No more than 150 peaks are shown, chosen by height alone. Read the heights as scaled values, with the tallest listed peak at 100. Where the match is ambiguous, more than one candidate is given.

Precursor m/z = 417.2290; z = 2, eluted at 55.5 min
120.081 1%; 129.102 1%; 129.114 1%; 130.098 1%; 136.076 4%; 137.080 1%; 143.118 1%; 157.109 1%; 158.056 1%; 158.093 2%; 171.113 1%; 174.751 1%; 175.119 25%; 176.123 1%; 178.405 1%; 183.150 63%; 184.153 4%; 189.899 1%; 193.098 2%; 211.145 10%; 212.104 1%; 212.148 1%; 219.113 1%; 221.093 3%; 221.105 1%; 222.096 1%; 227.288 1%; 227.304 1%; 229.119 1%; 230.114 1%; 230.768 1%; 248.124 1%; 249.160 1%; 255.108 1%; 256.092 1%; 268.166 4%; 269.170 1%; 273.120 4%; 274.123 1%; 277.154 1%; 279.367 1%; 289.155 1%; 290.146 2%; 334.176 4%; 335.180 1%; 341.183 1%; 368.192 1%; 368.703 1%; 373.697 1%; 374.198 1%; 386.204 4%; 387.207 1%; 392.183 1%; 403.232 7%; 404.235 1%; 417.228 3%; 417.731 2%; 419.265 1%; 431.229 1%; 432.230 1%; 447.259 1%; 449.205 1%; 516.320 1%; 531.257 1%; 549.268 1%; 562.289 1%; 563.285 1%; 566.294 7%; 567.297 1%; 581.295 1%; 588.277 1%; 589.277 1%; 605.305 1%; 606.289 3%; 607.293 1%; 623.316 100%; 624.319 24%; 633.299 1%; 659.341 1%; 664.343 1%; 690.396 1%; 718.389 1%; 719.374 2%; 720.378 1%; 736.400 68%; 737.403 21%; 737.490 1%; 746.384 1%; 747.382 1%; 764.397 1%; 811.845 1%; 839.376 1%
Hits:
#1 PLGYLDR | almost certain, 99%
Elemental formula: C38H60N10O11
Calculated mass: 832.4443 Da
Mass error: -1.0 ppm
Matched intensity: 95%
Bonds covered: 6 of 6
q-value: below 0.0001
Measured neutral mass: 832.443 Da
Order taken from the database: none
Peak assignments: 175.119 is y1 +R | 290.146 is y2 +D | 403.232 is y3 +L | 566.294 is y4 +Y | 623.316 is y5 +G | 736.400 is y6 +L | 368.703 is y6(2+) | 211.145 is b2 +PL | 268.166 is b3 +G | 431.229 is b4 +Y | 659.341 is b6 +LD | 157.109 is y1-H2O | 158.093 is y1-NH3 | 273.120 is y2-NH3 | 386.204 is y3-NH3 | 549.268 is y4-NH3 | 605.305 is y5-H2O | 606.289 is y5-NH3 | 718.389 is y6-H2O | 719.374 is y6-NH3 | 183.150 is a2 | 417.228 is parent(2+) | 143.118 is internal LG-CO | 171.113 is internal LG | 193.098 is internal GY-CO | 221.093 is internal GY | 229.119 is internal LD | 249.160 is internal YL-CO | 277.154 is internal YL | 334.176 is internal LGY | 392.183 is internal YLD | 447.259 is internal LGYL | 449.205 is internal GYLD | 129.114 is imm. R | 136.076 is imm. Y | 137.080 is imm. Y+i | 176.123 is y1+i | 184.153 is a2+i | 212.148 is b2+i | 222.096 is internal GY+i | 269.170 is b3+i | 274.123 is y2-NH3+i | 335.180 is internal LGY+i | 387.207 is y3-NH3+i | 404.235 is y3+i | 417.731 is parent(2+)+i | 432.230 is b4+i | 567.297 is y4+i | 607.293 is y5-NH3+i | 624.319 is y5+i | 720.378 is y6-NH3+i | 737.403 is y6+i

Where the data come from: Taxon: Arabidopsis thaliana. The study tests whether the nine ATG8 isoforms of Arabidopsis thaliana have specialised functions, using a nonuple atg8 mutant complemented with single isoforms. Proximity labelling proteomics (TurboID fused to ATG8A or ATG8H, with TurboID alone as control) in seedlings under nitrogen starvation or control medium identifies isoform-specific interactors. Sample conditions: strain: Col-0; material: seedlings, 7-day-old; extract: streptavidin pull-down of biotinylated proteins, on-bead trypsin digest. Peptides were generated by digestion with trypsin. Acquisition: HCD on Orbitrap Exploris 480.